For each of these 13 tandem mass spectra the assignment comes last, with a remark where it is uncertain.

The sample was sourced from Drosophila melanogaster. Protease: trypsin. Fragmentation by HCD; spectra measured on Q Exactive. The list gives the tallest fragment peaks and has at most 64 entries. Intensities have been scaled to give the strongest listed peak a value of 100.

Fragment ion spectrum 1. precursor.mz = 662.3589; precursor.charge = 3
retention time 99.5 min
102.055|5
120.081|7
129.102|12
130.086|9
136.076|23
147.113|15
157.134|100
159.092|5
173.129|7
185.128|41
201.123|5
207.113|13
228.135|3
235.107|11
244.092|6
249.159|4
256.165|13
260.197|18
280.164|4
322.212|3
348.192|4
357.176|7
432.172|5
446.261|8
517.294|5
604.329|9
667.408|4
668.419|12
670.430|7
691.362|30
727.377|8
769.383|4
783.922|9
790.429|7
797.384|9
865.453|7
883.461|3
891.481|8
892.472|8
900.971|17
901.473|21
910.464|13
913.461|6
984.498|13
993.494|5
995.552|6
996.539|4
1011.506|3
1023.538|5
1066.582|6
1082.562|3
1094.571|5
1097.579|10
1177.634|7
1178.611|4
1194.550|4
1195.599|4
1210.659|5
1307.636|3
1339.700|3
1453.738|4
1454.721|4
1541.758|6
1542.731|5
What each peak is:
m/z 147.11: y1
m/z 260.20: y2
m/z 446.26: y4
m/z 517.29: y5
m/z 604.33: y6
m/z 691.36: y7
m/z 790.43: y8
m/z 891.48: y9
m/z 1339.70: y13
m/z 1453.74: y14
m/z 727.38: y14++
m/z 783.92: y15++
m/z 865.45: y16++
m/z 900.97: y17++
m/z 185.13: b2
m/z 256.17: b3
m/z 797.38: b7
m/z 910.46: b8
m/z 1023.54: b9
m/z 129.10: y1-H2O
m/z 130.09: y1-NH3
m/z 1177.63: b11-H2O
m/z 1178.61: b11-NH3
m/z 157.13: a2
m/z 769.38: a7
m/z 995.55: a9
m/z 173.13: internal TV-CO
m/z 201.12: internal TV
m/z 207.11: internal AY-CO
m/z 228.14: internal LN
m/z 235.11: internal AY
m/z 348.19: internal IAY
m/z 102.06: E immonium
m/z 136.08: Y immonium
m/z 901.47: y17++ M+1
Candidates, best first: {"AIAYLNELLATVSSAGEIK with a sodium ion in place of a proton (+21.982 Da); the site is not settled": "good"}

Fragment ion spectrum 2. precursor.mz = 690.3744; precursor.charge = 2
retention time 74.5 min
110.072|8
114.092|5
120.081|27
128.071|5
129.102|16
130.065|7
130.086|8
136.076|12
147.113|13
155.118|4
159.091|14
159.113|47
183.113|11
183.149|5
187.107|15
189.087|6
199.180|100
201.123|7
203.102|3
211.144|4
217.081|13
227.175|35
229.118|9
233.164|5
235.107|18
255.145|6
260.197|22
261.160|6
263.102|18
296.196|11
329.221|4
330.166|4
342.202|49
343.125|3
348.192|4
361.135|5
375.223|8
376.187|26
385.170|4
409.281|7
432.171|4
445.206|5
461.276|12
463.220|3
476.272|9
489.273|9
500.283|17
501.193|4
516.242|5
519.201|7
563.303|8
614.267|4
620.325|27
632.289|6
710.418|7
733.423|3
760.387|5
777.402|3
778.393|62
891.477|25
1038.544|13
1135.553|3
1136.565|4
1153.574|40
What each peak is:
m/z 147.11: y1
m/z 260.20: y2
m/z 375.22: y3
m/z 476.27: y4
m/z 563.30: y5
m/z 620.33: y6
m/z 778.39: y8
m/z 891.48: y9
m/z 1038.54: y10
m/z 1153.57: y11
m/z 227.18: b2
m/z 342.20: b3
m/z 489.27: b4
m/z 129.10: y1-H2O
m/z 130.09: y1-NH3
m/z 760.39: y8-H2O
m/z 1135.55: y11-H2O
m/z 199.18: a2
m/z 461.28: a4
m/z 183.11: internal LS-H2O
m/z 189.09: internal ST
m/z 201.12: internal LS
m/z 217.08: internal TN(+0.98)
m/z 229.12: internal ID
m/z 233.16: internal FL-CO
m/z 235.11: internal DF-CO
m/z 261.16: internal FL
m/z 263.10: internal DF
m/z 330.17: internal TN(+0.98)L
m/z 348.19: internal FLS
m/z 361.14: internal GSTN(+0.98)
m/z 376.19: internal IDF
m/z 463.22: internal DFLS
m/z 120.08: F immonium
m/z 1136.57: y11-H2O M+1
Candidates, best first: {"LIDFLSAGSTN(+0.98)LK": "firm"}
Mods: deamidation on N11
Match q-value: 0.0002

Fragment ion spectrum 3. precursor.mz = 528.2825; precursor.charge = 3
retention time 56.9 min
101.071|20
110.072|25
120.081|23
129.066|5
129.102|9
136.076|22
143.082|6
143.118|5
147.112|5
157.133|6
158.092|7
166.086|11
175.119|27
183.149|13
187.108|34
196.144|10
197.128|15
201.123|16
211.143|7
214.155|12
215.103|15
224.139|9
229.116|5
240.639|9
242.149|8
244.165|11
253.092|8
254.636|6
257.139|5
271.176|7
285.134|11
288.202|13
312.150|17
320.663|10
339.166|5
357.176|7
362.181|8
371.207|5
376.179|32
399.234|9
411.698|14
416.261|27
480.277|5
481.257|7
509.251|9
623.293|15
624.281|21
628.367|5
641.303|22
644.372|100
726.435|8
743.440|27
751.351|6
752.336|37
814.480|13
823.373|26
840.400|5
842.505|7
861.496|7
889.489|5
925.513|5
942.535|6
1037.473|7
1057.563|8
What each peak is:
m/z 175.12: y1
m/z 288.20: y2
m/z 416.26: y3
m/z 644.37: y5
m/z 743.44: y6
m/z 814.48: y7
m/z 942.54: y8
m/z 1057.56: y9
m/z 242.15: b2
m/z 641.30: b5
m/z 840.40: b7
m/z 158.09: y1-NH3
m/z 271.18: y2-NH3
m/z 399.23: y3-NH3
m/z 925.51: y8-NH3
m/z 224.14: b2-H2O
m/z 371.21: b3-H2O
m/z 509.25: b4-NH3
m/z 254.64: b4-H2O++
m/z 623.29: b5-H2O
m/z 624.28: b5-NH3
m/z 312.15: b5-H2O++
m/z 751.35: b6-H2O
m/z 752.34: b6-NH3
m/z 376.18: b6-H2O++
m/z 823.37: b7-NH3
m/z 411.70: b7-H2O++
m/z 1037.47: b9-NH3
m/z 101.07: a1
m/z 214.16: a2
m/z 187.11: internal VD-CO
m/z 201.12: internal DI-CO
m/z 215.10: internal VD
m/z 229.12: internal DI
m/z 253.09: internal HD
m/z 257.14: internal FH-CO
m/z 285.13: internal FH
m/z 357.18: internal DIQ
m/z 110.07: H immonium
m/z 120.08: F immonium
Candidates, best first: {"QLFHDQAVDIQIR": "firm"}
Mods: none
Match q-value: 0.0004
Taxon: Drosophila melanogaster

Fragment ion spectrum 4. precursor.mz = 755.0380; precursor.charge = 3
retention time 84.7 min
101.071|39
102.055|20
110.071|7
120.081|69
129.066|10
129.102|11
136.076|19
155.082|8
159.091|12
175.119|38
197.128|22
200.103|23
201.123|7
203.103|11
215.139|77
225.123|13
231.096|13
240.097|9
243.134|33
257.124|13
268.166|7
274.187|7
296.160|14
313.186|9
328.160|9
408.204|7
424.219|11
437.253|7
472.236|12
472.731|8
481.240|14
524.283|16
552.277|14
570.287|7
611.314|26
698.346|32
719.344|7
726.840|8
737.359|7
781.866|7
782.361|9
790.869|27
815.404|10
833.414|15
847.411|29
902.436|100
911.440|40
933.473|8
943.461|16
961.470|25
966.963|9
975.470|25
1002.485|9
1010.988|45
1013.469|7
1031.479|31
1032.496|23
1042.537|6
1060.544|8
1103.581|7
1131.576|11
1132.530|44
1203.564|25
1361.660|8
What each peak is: nothing assigned
Candidates, best first: no peptide assigned

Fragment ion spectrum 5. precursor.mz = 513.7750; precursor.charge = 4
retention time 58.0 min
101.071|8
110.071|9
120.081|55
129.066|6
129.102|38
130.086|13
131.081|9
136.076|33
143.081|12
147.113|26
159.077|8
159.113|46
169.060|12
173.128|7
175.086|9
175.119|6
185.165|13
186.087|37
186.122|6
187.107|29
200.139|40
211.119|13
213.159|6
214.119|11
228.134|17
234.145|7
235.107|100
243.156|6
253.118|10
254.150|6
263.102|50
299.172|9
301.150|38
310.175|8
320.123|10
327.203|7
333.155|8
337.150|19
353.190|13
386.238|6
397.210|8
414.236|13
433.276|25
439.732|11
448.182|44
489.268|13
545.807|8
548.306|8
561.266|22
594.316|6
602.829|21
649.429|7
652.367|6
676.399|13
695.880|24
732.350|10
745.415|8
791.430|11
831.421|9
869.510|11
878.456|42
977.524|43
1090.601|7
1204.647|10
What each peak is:
m/z 147.11: y1
m/z 433.28: y4
m/z 548.31: y5
m/z 676.40: y6
m/z 791.43: y7
m/z 878.46: y8
m/z 439.73: y8++
m/z 977.52: y9
m/z 489.27: y9++
m/z 1090.60: y10
m/z 545.81: y10++
m/z 1204.65: y11
m/z 602.83: y11++
m/z 652.37: y12++
m/z 695.88: y13++
m/z 745.42: y14++
m/z 263.10: b2
m/z 320.12: b3
m/z 448.18: b4
m/z 561.27: b5
m/z 129.10: y1-H2O
m/z 130.09: y1-NH3
m/z 594.32: y11-NH3++
m/z 235.11: a2
m/z 131.08: internal TG-CO
m/z 159.08: internal TG
m/z 159.11: internal VS-CO
m/z 185.17: internal IV-CO
m/z 186.09: internal GQ
m/z 186.12: internal GK
m/z 187.11: internal VS
m/z 200.14: internal NI-CO
m/z 213.16: internal IV
m/z 214.12: internal VN
m/z 228.13: internal NI
m/z 299.17: internal GQI
m/z 301.15: internal SVN
m/z 327.20: internal VNI
m/z 333.16: internal FGQ
m/z 414.24: internal SVNI
m/z 101.07: Q immonium
m/z 120.08: F immonium
Candidates, best first: {"DFGQIVSVNIVSDKDTGKK at M+2": "firm"}
Mods: none
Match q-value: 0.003
Taxon: Drosophila melanogaster

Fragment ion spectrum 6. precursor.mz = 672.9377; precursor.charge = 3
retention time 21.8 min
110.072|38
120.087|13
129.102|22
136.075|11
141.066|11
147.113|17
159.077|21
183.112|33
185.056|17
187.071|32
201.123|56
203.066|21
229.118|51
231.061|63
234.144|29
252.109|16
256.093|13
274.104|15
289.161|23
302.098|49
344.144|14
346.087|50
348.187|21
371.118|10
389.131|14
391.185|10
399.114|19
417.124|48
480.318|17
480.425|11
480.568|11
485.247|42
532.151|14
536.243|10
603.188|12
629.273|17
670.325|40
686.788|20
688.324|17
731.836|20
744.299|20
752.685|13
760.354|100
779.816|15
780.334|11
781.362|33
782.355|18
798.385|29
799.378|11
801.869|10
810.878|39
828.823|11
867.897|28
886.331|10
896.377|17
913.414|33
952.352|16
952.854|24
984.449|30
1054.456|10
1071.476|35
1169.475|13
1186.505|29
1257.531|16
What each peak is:
m/z 147.11: y1
m/z 234.14: y2
m/z 348.19: y3
m/z 485.25: y4
m/z 670.33: y6
m/z 798.39: y7
m/z 913.41: y8
m/z 984.45: y9
m/z 1071.48: y10
m/z 536.24: y10++
m/z 1186.51: y11
m/z 1257.53: y12
m/z 629.27: y12++
m/z 686.79: y13++
m/z 744.30: y14++
m/z 779.82: y15++
m/z 952.35: y18++
m/z 229.12: b2
m/z 344.14: b3
m/z 129.10: y1-H2O
m/z 781.36: y7-NH3
m/z 391.19: y7-NH3++
m/z 896.38: y8-NH3
m/z 1054.46: y10-NH3
m/z 1169.48: y11-NH3
m/z 828.82: y16-NH3++
m/z 886.33: y17-NH3++
m/z 201.12: a2
m/z 141.07: internal SA-H2O
m/z 159.08: internal SA
m/z 185.06: internal DS-H2O
m/z 187.07: internal DA
m/z 203.07: internal DS
m/z 231.06: internal DD
m/z 252.11: internal HN
m/z 256.09: internal ADS-H2O
m/z 274.10: internal ADS
m/z 302.10: internal DDA
m/z 346.09: internal DDD
m/z 389.13: internal DADS
m/z 417.12: internal DDDA
m/z 110.07: H immonium
m/z 952.85: y18++ M+1
Candidates, best first: {"IDDDADDADSADQGQHNSK": "firm"}
Mods: none
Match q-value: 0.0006
Taxon: Drosophila melanogaster
Termini: one end was not made by the enzyme

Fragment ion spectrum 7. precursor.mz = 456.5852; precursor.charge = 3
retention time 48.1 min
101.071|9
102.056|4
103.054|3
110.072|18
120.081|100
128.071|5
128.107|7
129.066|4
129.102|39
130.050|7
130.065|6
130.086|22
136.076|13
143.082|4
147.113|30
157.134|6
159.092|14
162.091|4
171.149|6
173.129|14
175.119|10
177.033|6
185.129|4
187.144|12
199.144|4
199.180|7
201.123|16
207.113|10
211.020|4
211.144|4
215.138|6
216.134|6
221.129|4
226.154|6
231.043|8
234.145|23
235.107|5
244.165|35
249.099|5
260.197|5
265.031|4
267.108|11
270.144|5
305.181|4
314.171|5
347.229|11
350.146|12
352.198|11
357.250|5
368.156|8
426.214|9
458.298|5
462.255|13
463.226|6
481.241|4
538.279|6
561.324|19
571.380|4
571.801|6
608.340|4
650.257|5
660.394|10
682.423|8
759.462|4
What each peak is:
m/z 147.11: y1
m/z 244.17: y2
m/z 357.25: y3
m/z 458.30: y4
m/z 571.38: y5
m/z 267.11: b2
m/z 368.16: b3
m/z 481.24: b4
m/z 129.10: y1-H2O
m/z 130.09: y1-NH3
m/z 226.15: y2-H2O
m/z 249.10: b2-H2O
m/z 350.15: b3-H2O
m/z 463.23: b4-H2O
m/z 102.06: a1
m/z 352.20: internal HTI
m/z 101.07: Q immonium
m/z 110.07: H immonium
Candidates, best first: {"EHTIQADLTLPK at M+2": "firm"}
Mods: none
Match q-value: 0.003
Taxon: Drosophila melanogaster

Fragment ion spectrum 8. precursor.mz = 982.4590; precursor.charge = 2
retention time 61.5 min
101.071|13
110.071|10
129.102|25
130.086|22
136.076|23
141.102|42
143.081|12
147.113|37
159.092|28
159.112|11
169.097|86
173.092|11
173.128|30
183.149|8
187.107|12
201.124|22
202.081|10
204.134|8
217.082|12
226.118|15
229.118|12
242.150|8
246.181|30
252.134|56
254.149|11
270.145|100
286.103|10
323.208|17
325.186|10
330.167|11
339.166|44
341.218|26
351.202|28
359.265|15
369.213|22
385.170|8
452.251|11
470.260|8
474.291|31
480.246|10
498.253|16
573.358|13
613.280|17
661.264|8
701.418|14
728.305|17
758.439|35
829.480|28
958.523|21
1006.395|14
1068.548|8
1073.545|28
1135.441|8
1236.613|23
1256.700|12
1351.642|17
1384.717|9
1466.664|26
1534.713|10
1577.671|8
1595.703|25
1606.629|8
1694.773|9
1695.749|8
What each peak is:
m/z 147.11: y1
m/z 246.18: y2
m/z 359.27: y3
m/z 474.29: y4
m/z 573.36: y5
m/z 701.42: y7
m/z 758.44: y8
m/z 829.48: y9
m/z 958.52: y10
m/z 1073.55: y11
m/z 1236.61: y12
m/z 1351.64: y13
m/z 1466.66: y14
m/z 1595.70: y15
m/z 1694.77: y16
m/z 169.10: b2
m/z 270.15: b3
m/z 369.21: b4
m/z 498.25: b5
m/z 613.28: b6
m/z 728.31: b7
m/z 1006.40: b9
m/z 1135.44: b10
m/z 129.10: y1-H2O
m/z 130.09: y1-NH3
m/z 252.13: b3-H2O
m/z 351.20: b4-H2O
m/z 480.25: b5-H2O
m/z 141.10: a2
m/z 242.15: a3
m/z 341.22: a4
m/z 470.26: a5
m/z 173.09: internal AT
m/z 173.13: internal TV-CO
m/z 201.12: internal TV
m/z 229.12: internal VE
m/z 330.17: internal TVE
m/z 136.08: Y immonium
Candidates, best first: {"PATVEDDYDEAGGAVDIVK": "firm"}
Mods: none
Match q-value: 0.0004
Taxon: Drosophila melanogaster

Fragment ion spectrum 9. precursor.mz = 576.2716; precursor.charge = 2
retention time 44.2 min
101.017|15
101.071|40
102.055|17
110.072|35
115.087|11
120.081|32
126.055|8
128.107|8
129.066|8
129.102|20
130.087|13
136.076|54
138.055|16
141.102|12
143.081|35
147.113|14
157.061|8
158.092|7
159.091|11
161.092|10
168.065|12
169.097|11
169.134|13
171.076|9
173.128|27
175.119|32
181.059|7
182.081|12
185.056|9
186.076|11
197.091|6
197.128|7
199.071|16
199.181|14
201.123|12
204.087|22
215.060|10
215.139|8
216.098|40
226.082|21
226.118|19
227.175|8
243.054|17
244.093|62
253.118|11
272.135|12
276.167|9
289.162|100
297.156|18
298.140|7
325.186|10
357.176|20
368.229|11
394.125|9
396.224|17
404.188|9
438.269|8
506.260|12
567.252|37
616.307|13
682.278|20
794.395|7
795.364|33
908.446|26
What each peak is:
m/z 175.12: y1
m/z 289.16: y2
m/z 404.19: y3
m/z 567.25: y4
m/z 682.28: y5
m/z 795.36: y6
m/z 908.45: y7
m/z 244.09: b2
m/z 357.18: b3
m/z 158.09: y1-NH3
m/z 272.14: y2-NH3
m/z 226.08: b2-H2O
m/z 216.10: a2
m/z 199.18: internal IL-CO
m/z 227.18: internal IL
m/z 394.13: internal DYN(+0.98)
m/z 102.06: E immonium
m/z 136.08: Y immonium
Candidates, best first: {"NEILDYN(+0.98)NR": "firm"}
Mods: deamidation on N7
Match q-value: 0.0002

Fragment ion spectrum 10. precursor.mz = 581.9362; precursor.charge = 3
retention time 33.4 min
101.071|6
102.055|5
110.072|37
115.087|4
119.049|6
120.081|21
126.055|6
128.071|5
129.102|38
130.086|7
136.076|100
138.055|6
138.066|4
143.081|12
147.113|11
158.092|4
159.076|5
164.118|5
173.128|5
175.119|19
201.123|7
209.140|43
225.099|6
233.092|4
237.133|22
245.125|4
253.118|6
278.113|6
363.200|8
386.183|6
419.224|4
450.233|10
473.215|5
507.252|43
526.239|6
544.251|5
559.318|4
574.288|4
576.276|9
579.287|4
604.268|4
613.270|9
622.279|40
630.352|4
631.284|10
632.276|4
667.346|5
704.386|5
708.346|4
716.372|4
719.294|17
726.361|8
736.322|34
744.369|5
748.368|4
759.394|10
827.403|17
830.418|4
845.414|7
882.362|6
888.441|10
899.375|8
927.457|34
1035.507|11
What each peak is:
m/z 175.12: y1
m/z 363.20: y3
m/z 450.23: y4
m/z 507.25: y5
m/z 622.28: y6
m/z 736.32: y7
m/z 386.18: b3
m/z 473.22: b4
m/z 544.25: b5
m/z 631.28: b6
m/z 744.37: b7
m/z 845.41: b8
m/z 158.09: y1-NH3
m/z 245.13: y2-NH3
m/z 604.27: y6-H2O
m/z 719.29: y7-NH3
m/z 882.36: y8-NH3
m/z 526.24: b5-H2O
m/z 613.27: b6-H2O
m/z 726.36: b7-H2O
m/z 827.40: b8-H2O
m/z 716.37: a7
m/z 159.08: internal SA
m/z 173.13: internal SL-CO
m/z 201.12: internal SL
m/z 225.10: internal HS
m/z 278.11: internal YN
m/z 110.07: H immonium
m/z 120.08: F immonium
m/z 136.08: Y immonium
Candidates, best first: {"FTHSASLTYNN(+0.98)GSTSR": "firm"}
Mods: deamidation on N11
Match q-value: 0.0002
Taxon: Drosophila melanogaster

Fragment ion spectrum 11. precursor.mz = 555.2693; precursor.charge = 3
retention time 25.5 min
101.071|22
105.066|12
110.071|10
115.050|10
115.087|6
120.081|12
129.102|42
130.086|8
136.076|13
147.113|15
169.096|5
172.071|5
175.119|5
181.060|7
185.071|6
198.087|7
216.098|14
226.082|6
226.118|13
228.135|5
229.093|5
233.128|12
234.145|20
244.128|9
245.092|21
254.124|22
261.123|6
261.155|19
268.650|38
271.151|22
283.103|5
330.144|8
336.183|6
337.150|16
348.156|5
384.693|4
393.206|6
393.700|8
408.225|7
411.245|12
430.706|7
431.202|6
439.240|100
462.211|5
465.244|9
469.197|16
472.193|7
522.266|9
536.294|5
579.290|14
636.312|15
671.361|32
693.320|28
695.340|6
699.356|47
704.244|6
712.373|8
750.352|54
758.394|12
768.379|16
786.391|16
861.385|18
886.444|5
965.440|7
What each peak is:
m/z 147.11: y1
m/z 261.16: y2
m/z 408.23: y3
m/z 465.24: y4
m/z 233.13: y4++
m/z 522.27: y5
m/z 579.29: y6
m/z 636.31: y7
m/z 750.35: y9
m/z 965.44: y11
m/z 271.15: b2
m/z 439.24: b4
m/z 536.29: b5
m/z 268.65: b5++
m/z 699.36: b6
m/z 786.39: b7
m/z 393.70: b7++
m/z 129.10: y1-H2O
m/z 130.09: y1-NH3
m/z 244.13: y2-NH3
m/z 861.39: y10-NH3
m/z 254.12: b2-NH3
m/z 768.38: b7-H2O
m/z 384.69: b7-H2O++
m/z 411.25: a4
m/z 671.36: a6
m/z 758.39: a7
m/z 115.05: internal GG
m/z 169.10: internal PA
m/z 172.07: internal GGG
m/z 198.09: internal SQ-H2O
m/z 216.10: internal SQ
m/z 229.09: internal GGGG
m/z 261.12: internal PY
m/z 330.14: internal PYS-H2O
m/z 348.16: internal PYS
m/z 101.07: Q immonium
m/z 120.08: F immonium
m/z 136.08: Y immonium
Candidates, best first: {"NRPAPYSQGGGGGGFNK": "firm"}
Mods: none
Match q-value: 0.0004
Taxon: Drosophila melanogaster
Termini: one end was not made by the enzyme

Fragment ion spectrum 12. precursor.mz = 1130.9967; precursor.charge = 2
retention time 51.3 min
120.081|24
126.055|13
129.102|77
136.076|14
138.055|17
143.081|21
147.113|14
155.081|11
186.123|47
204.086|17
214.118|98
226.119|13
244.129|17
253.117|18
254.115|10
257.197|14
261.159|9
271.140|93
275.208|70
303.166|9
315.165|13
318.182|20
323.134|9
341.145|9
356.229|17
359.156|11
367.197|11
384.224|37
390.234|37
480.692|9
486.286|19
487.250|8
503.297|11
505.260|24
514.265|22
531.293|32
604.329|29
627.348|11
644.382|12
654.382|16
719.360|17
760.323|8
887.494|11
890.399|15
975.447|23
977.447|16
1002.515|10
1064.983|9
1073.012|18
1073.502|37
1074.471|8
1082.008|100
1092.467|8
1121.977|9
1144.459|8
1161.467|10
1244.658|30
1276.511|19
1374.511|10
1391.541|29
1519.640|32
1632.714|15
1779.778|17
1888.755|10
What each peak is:
m/z 147.11: y1
m/z 275.21: y2
m/z 390.23: y3
m/z 505.26: y4
m/z 604.33: y5
m/z 719.36: y6
m/z 977.45: y8
m/z 1092.47: y9
m/z 214.12: b2
m/z 271.14: b3
m/z 384.22: b4
m/z 531.29: b5
m/z 644.38: b6
m/z 887.49: b8
m/z 1002.52: b9
m/z 129.10: y1-H2O
m/z 257.20: y2-H2O
m/z 487.25: y4-H2O
m/z 1276.51: y11-H3PO4
m/z 1391.54: y12-H3PO4
m/z 1519.64: y13-H3PO4
m/z 760.32: y13-H3PO4++
m/z 1632.71: y14-H3PO4
m/z 1779.78: y15-H3PO4
m/z 890.40: y15-H3PO4++
m/z 975.45: y17-H3PO4++
m/z 254.12: b3-NH3
m/z 367.20: b4-NH3
m/z 514.27: b5-NH3
m/z 627.35: b6-NH3
m/z 186.12: a2
m/z 356.23: a4
m/z 503.30: a5
m/z 1082.01: precursor-H3PO4++
m/z 244.13: internal KD
m/z 261.16: internal IF
m/z 318.18: internal GIF
m/z 359.16: internal KDD
m/z 120.08: F immonium
Candidates, best first: {"NVGIFIKDDS(+79.97)DEEDVDDKK": "firm"}
Mods: phosphorylation on S10
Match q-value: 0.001
Taxon: Drosophila melanogaster

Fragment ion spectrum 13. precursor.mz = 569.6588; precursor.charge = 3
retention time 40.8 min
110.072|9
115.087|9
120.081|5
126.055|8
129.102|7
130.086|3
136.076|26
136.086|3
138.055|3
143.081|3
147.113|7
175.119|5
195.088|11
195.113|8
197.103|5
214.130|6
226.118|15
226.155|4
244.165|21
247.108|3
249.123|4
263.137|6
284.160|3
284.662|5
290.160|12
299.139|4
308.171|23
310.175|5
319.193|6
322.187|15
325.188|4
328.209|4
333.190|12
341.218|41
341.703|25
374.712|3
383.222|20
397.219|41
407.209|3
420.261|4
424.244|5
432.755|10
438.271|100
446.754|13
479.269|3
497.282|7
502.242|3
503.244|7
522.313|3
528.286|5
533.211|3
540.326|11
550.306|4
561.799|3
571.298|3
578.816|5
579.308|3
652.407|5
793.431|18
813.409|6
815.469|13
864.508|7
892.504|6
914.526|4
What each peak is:
m/z 147.11: y1
m/z 244.17: y2
m/z 341.22: y3
m/z 438.27: y4
m/z 652.41: y6
m/z 815.47: y7
m/z 914.53: y8
m/z 214.13: b2
m/z 497.28: b4
m/z 284.66: b5++
m/z 333.19: b6++
m/z 793.43: b7
m/z 397.22: b7++
m/z 892.50: b8
m/z 446.75: b8++
m/z 528.29: b9++
m/z 129.10: y1-H2O
m/z 130.09: y1-NH3
m/z 226.16: y2-H2O
m/z 420.26: y4-H2O
m/z 197.10: b2-NH3
m/z 479.27: b4-H2O
m/z 550.31: b5-H2O
m/z 864.51: a8
m/z 195.11: internal PP
m/z 226.12: internal PQ
m/z 263.14: internal VY
m/z 284.16: internal PK(+58.01)
m/z 325.19: internal PQV
m/z 136.08: Y immonium
Candidates, best first: {"GRPK(+58.01)APQVYTIPPPK": "fair"}